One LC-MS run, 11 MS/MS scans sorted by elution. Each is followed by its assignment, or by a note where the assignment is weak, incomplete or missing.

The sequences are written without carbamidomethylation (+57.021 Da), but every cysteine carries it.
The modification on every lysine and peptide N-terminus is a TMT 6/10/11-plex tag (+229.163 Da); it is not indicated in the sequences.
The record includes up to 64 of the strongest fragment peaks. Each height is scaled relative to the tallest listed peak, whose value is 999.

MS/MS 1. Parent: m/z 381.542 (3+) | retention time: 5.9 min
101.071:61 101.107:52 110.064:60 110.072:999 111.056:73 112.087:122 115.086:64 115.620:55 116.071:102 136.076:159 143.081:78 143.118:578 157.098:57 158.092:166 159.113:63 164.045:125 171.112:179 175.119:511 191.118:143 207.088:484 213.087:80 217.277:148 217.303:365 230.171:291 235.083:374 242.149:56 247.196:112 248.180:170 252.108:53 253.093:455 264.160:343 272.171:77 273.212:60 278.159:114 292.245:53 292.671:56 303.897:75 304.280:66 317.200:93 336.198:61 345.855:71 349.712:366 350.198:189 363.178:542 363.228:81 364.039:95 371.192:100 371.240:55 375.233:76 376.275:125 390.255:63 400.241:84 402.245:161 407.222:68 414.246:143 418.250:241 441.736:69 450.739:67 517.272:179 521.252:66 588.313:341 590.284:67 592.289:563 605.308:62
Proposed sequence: STHADQVR (near certain)
Elemental formula: C44[13C]4H80N15[15N]O16 | Backbone bonds with an ion: 6 of 7 | Specificity: one end was not made by the enzyme | Residues whose order the peaks leave open: Q6-V7
Ions assigned:
  110.07 imm H
  175.12 y1
  588.31 y5
  230.17 cleaved tag
  418.25 b2
  517.27 y4
  158.09 y1-17
  402.25 y3
  112.09 imm R-17
  278.16 b3^2+
  371.19 b5^2+
  317.20 b1
  400.24 b2-18
  390.26 a2
  101.07 imm Q

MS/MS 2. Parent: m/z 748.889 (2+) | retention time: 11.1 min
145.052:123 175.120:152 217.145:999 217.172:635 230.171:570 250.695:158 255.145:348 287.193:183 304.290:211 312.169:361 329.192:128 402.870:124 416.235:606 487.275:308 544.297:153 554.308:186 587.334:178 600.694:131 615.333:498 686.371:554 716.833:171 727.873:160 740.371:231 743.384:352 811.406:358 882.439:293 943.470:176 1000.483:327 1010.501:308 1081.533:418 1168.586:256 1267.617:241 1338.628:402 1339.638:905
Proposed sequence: GEAGAAGP[+15.9949]SGPAGPR (likely)
Ions assigned:
  416.24 b2
  230.17 cleaved tag
  686.37 b6
  615.33 b5
  1081.53 y13
  312.17 y3-17
  811.41 y9
  743.38 b7
  255.15 y2-17
  1000.48 b10
  487.28 b3
  1010.50 y12
  882.44 y10
  1168.59 b12
  740.37 parent-17^2+
  554.31 y6
  287.19 b1
  587.33 a5
  943.47 b9
  544.30 b4
  175.12 y1
  329.19 y3

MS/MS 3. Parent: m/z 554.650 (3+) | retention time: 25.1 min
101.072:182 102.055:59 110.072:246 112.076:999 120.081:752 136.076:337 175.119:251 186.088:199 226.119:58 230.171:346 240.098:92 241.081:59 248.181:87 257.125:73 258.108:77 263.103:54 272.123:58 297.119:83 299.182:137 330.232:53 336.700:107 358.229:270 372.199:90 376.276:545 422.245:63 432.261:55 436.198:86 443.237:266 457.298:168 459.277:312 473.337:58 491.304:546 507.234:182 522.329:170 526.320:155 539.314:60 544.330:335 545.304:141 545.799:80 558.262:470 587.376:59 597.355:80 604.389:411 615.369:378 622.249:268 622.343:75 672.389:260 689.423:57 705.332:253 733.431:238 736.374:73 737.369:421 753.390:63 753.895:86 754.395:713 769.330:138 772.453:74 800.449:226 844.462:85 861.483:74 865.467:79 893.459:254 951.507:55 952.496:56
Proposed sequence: GAVSAGQQELDK as its M+1 isotope (near certain)
Elemental formula: C65[13C]8H123N17[15N]2O24 | Backbone bonds with an ion: 10 of 11 | Residues whose order the peaks leave open: G1-A2
Ions assigned:
  491.30 y2
  376.28 y1
  604.39 y3
  615.37 b5
  230.17 cleaved tag
  544.33 b4
  358.23 b2
  672.39 b6
  733.43 y4
  800.45 b7
  101.07 imm Q
  457.30 b3
  526.32 b4-18
  844.46 y5-17
  597.36 b5-18
  861.48 y5
  772.45 a7
  257.13 internal AGQ
  422.25 y5-18^2+
  587.38 a5
  102.06 imm E
  330.23 a2

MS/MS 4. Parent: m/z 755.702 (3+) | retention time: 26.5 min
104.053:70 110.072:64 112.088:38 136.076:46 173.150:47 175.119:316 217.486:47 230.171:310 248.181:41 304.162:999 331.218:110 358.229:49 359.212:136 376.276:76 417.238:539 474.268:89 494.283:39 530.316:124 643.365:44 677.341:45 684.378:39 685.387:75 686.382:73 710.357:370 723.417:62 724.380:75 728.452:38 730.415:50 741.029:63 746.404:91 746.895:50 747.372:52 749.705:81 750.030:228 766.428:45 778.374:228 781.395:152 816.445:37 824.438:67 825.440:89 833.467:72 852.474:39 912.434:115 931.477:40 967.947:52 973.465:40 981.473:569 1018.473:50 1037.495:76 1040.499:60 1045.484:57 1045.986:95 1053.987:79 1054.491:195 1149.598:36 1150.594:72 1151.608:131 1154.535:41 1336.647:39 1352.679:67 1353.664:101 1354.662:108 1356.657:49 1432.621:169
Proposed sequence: TYTDAMQNYN[+0.9840]GKDER (near certain)
Elemental formula: C90[13C]8H151N23[15N]2O34S | Backbone bonds with an ion: 10 of 14 | Residues whose order the peaks leave open: T3-D4, Y9-N10, G11-D13
Ions assigned:
  304.16 y2
  981.47 b13^2+
  417.24 y5^2+
  710.36 b4
  175.12 y1
  230.17 cleaved tag
  750.03 parent-17^3+
  778.37 y11^2+
  1432.62 b10
  781.40 b5
  530.32 internal N[+0.9840]GK
  912.43 b6
  331.22 b1
  1354.66 y9 13C
  1353.66 y9
  1045.99 b14^2+
  749.71 parent-18^3+
  833.47 y5
  104.05 imm M
  1040.50 b7
  967.95 y14^2+
  136.08 imm Y
  677.34 y9^2+
  1154.54 b8
  931.48 y6-17
  1336.65 y9-17
  494.28 b2
  112.09 imm R-17
  816.45 y5-17

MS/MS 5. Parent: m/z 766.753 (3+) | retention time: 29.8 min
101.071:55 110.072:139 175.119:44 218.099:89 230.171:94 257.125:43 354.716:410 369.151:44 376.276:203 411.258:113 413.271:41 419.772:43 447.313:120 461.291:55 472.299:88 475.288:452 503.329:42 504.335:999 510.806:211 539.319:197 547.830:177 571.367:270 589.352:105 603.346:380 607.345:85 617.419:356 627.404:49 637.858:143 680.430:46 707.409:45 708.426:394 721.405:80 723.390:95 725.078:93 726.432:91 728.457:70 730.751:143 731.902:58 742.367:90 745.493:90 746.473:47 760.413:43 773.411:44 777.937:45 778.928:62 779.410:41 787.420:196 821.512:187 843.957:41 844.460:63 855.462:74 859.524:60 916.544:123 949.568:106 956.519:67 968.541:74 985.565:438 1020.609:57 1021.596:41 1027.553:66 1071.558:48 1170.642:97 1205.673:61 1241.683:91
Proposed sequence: KTHLCDVEIPGQGPMR as its M+2 isotope (toss-up)
Ions assigned:
  110.07 imm H
  230.17 cleaved tag
  742.37 y7
  607.35 b6^2+
  721.41 b8^2+
  855.46 y8
  461.29 b4-17^2+
  101.07 imm Q
  777.94 b9^2+
  175.12 y1
  760.41 parent-17^3+
  413.27 b3^2+

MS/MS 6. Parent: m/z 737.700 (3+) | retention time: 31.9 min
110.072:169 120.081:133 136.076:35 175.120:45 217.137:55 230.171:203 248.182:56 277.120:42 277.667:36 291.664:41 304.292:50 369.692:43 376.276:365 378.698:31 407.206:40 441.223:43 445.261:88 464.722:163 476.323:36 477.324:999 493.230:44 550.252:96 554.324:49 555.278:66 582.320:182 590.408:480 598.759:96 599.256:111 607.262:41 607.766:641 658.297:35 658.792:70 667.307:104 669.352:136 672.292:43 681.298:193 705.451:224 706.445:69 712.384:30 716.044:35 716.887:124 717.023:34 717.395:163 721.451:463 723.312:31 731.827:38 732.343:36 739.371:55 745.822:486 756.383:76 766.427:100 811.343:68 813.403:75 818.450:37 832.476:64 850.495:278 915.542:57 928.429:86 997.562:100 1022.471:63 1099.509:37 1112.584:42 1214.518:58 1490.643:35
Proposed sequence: SQHSSGN[+0.9840]GNDFEMITK (near certain)
Elemental formula: C87[13C]8H149N23[15N]2O33S | Backbone bonds with an ion: 14 of 15 | Residues whose order the peaks leave open: S1-Q2
Ions assigned:
  477.32 y2
  607.77 b10^2+
  745.82 b12^2+
  590.41 y3
  721.45 y4
  376.28 y1
  850.50 y5
  230.17 cleaved tag
  681.30 b11^2+
  582.32 b3
  110.07 imm H
  464.72 b7^2+
  669.35 b4
  120.08 imm F
  599.26 b10-17^2+
  997.56 y6
  550.25 b9^2+
  598.76 b10-18^2+
  445.26 b2
  928.43 b7
  756.38 b5
  813.40 b6
  811.34 b13^2+
  832.48 y5-18
  1214.52 b10
  554.32 a3
  493.23 b8^2+
  672.29 b11-18^2+
  369.69 b5-18^2+
  1112.58 y7
  277.12 internal FE
  291.66 b3^2+
  407.21 b6^2+
  1099.51 b9
  1490.64 b12
  378.70 b5^2+

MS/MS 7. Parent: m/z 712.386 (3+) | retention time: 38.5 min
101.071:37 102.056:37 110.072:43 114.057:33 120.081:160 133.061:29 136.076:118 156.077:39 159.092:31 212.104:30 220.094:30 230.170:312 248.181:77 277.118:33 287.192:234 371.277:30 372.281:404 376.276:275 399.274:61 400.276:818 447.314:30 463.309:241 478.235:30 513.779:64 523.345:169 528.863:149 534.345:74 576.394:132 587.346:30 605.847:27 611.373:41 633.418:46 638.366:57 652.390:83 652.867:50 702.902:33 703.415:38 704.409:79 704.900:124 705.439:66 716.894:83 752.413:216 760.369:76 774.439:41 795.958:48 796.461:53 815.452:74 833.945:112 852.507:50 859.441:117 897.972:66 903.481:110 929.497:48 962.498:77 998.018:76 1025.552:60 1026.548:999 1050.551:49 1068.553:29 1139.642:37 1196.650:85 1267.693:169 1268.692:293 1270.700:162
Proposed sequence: ETEGNVPPAETFVSAK as its M+1 isotope (likely)
Ions assigned:
  230.17 cleaved tag
  376.28 y1
  120.08 imm F
  859.44 b6
  760.37 b5
  534.35 y3
  638.37 y10^2+
  633.42 y4
  102.06 imm E
  447.31 y2

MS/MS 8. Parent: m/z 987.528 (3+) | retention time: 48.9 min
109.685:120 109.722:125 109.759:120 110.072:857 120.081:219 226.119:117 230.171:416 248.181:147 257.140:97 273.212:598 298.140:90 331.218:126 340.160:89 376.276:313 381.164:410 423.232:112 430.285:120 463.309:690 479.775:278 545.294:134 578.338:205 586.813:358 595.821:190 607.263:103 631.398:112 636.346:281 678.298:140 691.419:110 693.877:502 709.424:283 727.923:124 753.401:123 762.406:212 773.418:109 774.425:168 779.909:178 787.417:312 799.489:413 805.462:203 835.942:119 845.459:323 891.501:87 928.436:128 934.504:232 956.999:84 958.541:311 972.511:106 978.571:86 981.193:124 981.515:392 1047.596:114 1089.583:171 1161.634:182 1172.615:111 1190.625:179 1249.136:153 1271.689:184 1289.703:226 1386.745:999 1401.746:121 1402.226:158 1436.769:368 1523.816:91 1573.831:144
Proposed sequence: TVNTEALMTVFHPQNLENLDSK as its M+1 isotope (near certain)
Elemental formula: C124[13C]8H213N31[15N]2O41S | Backbone bonds with an ion: 19 of 21 | Residues whose order the peaks leave open: N3-E5
Ions assigned:
  1386.75 y10
  110.07 imm H
  463.31 y2
  693.88 y10^2+
  230.17 cleaved tag
  981.52 parent-17^3+
  1436.77 b11
  845.46 b6
  376.28 y1
  787.42 b12^2+
  958.54 b7
  636.35 y9-18^2+
  934.50 y6
  1289.70 b10
  120.08 imm F
  762.41 y11^2+
  578.34 y3
  805.46 y5
  1271.69 b10-18
  1161.63 y8
  1190.63 b9
  1089.58 b8
  774.43 b5
  1249.14 b20^2+
  1573.83 b12
  331.22 b1
  981.19 parent-18^3+
  753.40 y11-18^2+
  430.29 b2
  835.94 b13^2+
  226.12 internal PQ
  1047.60 y7
  1172.62 b9-18
  691.42 y4
  1523.82 y11
  340.16 internal PQN
  957.00 b15^2+

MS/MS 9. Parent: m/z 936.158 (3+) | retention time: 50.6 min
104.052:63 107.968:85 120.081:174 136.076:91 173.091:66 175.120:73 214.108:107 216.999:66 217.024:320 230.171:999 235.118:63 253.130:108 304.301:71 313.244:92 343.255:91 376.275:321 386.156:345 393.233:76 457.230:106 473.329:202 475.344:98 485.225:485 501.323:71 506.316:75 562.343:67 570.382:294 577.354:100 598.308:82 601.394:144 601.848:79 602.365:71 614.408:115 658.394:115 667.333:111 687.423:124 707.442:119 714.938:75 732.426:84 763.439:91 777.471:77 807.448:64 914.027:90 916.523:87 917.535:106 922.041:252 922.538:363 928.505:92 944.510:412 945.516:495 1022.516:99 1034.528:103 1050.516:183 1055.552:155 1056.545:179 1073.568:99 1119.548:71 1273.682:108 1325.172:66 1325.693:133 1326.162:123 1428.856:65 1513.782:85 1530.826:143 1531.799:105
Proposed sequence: YIAWPLQGWQATFGGGDHPPK and a sodium ion in place of a proton (+21.982 Da), position not fixed by the fragments (toss-up)
Ions assigned:
  230.17 cleaved tag
  376.28 y1
  570.38 y3
  473.33 y2
  120.08 imm F
  707.44 y4
  577.35 b3
  1022.52 y17^2+
  136.08 imm Y
  763.44 b4
  393.23 b1
  506.32 b2

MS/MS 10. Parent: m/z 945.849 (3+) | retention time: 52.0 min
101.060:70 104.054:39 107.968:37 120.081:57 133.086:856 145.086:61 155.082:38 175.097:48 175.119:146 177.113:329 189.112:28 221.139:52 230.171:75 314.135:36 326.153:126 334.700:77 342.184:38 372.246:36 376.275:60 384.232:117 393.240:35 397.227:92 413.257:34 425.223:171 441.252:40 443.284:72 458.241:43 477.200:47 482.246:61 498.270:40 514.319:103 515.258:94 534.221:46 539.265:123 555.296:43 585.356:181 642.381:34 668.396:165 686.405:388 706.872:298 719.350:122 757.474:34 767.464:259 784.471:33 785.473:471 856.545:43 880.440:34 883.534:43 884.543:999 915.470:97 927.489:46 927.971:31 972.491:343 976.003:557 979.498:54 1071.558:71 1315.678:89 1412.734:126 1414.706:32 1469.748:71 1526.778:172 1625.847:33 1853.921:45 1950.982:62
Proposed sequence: AAAAATVVPPMVGGPPFVGPVGFGPADR as its M+1 isotope (near certain)
Elemental formula: C128[13C]4H205N32[15N]O34S | Backbone bonds with an ion: 20 of 27 | Residues whose order the peaks leave open: A1-A2, P10-M11, P16-F17, P20-V21, G22-F23, P25-D27
Ions assigned:
  884.54 b8
  976.00 y20^2+
  785.47 b7
  686.41 b6
  972.49 y10
  706.87 y14^2+
  767.46 b7-18
  585.36 b5
  1526.78 y16
  425.22 internal VPPM
  668.40 b6-18
  175.12 y1
  326.15 internal PPM
  1412.73 y14
  539.27 internal PPMVGG
  719.35 y7
  514.32 b4
  915.47 y9
  515.26 y5
  1315.68 y13
  230.17 cleaved tag
  443.28 b3
  1071.56 y11
  1469.75 y15
  1950.98 y20
  482.25 internal PPMVG
  120.08 imm F
  1853.92 y19
  856.55 a8
  458.24 y4
  555.30 internal PVGFGP
  498.27 internal PPFVG
  441.25 internal PPFV
  104.05 imm M
  342.18 internal PPF
  155.08 internal GP
  372.25 b2
  757.47 a7
  1625.85 y17

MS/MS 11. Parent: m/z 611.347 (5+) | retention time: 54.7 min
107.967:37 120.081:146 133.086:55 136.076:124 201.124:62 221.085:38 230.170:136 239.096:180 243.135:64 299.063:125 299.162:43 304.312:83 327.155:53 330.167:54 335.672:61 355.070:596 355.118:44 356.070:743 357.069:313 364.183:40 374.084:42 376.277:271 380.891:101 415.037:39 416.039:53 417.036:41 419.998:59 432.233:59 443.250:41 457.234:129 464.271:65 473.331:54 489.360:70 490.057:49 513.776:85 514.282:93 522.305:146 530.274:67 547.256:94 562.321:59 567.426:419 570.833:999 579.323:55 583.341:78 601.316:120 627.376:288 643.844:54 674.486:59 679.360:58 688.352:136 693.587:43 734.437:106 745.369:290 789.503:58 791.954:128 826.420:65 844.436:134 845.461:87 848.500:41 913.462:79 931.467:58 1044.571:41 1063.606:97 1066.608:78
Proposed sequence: EGNASGVSLLEALDTILPPTRPTDK (near certain)
Elemental formula: C128[13C]8H228N32[15N]2O44 | Backbone bonds with an ion: 14 of 24 | Residues whose order the peaks leave open: E1-N3, L10-A12, T15-I16, P19-D24
Ions assigned:
  570.83 y8^2+
  745.37 b6
  627.38 y9^2+
  376.28 y1
  522.31 y7^2+
  230.17 cleaved tag
  688.35 b5
  844.44 b7
  791.95 y12^2+
  601.32 b4
  734.44 y11^2+
  380.89 y8^3+
  913.46 b8-18
  530.27 b3
  826.42 b7-18
  562.32 y8-17^2+
  931.47 b8
  330.17 internal LDT
  1044.57 b9
  848.50 y13^2+
  443.25 internal SLLE

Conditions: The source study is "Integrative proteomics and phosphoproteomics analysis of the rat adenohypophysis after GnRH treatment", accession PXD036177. The sample was sourced from Rattus norvegicus. Sample details: material: adenohypophysis; multiplexed conditions: negative control and GnRH (gonadorelin) treated. The digest was prepared with trypsin. Mass spectrometer: Q Exactive HF. Fragmentation method: HCD.